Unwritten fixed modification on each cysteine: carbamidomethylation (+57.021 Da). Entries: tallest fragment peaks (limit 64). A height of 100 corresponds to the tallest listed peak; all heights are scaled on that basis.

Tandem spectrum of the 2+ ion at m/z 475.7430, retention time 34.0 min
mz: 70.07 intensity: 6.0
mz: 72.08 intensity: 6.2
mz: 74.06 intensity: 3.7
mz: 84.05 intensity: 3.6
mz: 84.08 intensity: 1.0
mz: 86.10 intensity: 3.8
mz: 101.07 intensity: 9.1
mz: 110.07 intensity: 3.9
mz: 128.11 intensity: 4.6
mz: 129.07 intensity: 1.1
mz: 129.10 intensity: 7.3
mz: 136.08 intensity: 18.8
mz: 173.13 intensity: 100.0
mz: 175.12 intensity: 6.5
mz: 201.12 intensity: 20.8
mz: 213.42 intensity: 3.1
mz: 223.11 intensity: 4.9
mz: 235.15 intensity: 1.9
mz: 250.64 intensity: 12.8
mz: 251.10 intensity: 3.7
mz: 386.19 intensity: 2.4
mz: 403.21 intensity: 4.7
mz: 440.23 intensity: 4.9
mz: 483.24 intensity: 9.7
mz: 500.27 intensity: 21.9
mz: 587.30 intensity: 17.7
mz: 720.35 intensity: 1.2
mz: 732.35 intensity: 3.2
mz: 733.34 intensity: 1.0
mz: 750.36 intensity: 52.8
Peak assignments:
175.12  y(1)
403.21  y(3)
500.27  y(4)
250.64  y(4)++
587.30  y(5)
750.36  y(6)
201.12  b(2)
386.19  y(3)-NH3
483.24  y(4)-NH3
732.35  y(6)-H2O
733.34  y(6)-NH3
74.06  a(1)
173.13  a(2)
223.11  int. YS-CO
251.10  int. YS
70.07  immonium P
72.08  immonium V
136.08  immonium Y
Peptide: TVYSPPMR (very high, 99%)
PTMs: none; Share of listed intensity explained: 87%; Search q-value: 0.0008; Precursor neutral mass: 949.471 Da

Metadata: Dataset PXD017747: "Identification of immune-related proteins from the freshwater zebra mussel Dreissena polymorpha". The sample was prepared from Dreissena polymorpha. Cleavage enzyme: trypsin. Mass spectrometer: Q Exactive HF.